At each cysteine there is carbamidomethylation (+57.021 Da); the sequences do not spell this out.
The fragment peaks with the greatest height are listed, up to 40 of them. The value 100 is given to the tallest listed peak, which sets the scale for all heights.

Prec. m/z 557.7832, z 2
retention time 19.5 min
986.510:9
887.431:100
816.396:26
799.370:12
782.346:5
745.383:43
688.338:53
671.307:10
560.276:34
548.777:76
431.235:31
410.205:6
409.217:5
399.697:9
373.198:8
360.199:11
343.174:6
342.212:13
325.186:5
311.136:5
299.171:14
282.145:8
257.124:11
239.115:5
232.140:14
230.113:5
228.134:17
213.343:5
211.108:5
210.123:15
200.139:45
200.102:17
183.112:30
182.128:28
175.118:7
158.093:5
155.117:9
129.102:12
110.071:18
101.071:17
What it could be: unidentified

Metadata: Organism: Mus musculus. Proteins were cut into peptides with trypsin.